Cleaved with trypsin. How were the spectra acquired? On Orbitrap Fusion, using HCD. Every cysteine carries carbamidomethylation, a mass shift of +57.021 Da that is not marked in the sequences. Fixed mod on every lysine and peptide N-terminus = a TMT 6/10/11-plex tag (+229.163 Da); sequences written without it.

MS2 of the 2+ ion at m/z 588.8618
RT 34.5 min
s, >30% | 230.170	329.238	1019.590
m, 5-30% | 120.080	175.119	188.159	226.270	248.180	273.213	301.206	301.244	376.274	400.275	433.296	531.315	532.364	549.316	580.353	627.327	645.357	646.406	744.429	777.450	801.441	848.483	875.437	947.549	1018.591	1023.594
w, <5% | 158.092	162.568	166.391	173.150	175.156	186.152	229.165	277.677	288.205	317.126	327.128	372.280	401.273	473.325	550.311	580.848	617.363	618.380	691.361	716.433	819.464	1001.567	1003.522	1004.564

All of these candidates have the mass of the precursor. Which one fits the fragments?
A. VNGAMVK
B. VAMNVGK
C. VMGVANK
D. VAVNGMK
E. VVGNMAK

Which one? B, VAMNVGK. Series b and y, matched ions: 4 for A, 12 for B, 4 for C, 6 for D and 4 for E.

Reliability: 99%
Ion assignments: 230.170 [intact tag], 301.244 [a1], 317.126 [internal AMN], 329.238 [b1], 372.280 [a2], 376.274 [y1], 400.275 [b2], 433.296 [y2], 531.315 [b3], 532.364 [y3], 580.353 [precursor-NH3²⁺], 617.363 [a4], 645.357 [b4], 646.406 [y4], 716.433 [a5], 744.429 [b5], 777.450 [y5], 801.441 [b6], 848.483 [y6]